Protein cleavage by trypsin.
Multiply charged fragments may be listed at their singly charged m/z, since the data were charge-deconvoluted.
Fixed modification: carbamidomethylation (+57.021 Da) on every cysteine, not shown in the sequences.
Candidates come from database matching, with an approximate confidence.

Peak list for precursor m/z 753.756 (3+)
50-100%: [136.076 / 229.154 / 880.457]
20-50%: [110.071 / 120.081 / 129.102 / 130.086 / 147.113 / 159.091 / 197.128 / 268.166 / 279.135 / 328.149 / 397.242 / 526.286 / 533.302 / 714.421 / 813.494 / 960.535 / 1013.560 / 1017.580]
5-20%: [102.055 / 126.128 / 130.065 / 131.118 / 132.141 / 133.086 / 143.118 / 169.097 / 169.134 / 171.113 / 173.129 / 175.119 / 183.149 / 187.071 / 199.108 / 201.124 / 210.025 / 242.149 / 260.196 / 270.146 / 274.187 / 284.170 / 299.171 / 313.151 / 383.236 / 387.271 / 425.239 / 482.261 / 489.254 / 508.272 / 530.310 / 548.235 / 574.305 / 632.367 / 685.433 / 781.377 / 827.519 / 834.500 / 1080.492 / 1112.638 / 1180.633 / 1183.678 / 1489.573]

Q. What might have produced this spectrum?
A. YGYKPTAVPVAVDALAIFVHK - confident, 99%

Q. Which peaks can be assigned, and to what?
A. 147.113: y1, 284.170: y2, 383.236: y3, 530.310: y4, 714.421: y6, 827.519: y7, 1013.560: y9, 1112.638: y10, 1183.678: y11, 781.377: b7, 880.457: b8, 489.254: b9^2, 574.305: b11^2, 129.102: y1-H2O, 130.086: y1-NH3, 268.166: int AVP, 482.261: int PVAVD, 110.071: H immonium, 120.081: F immonium, 136.076: Y immonium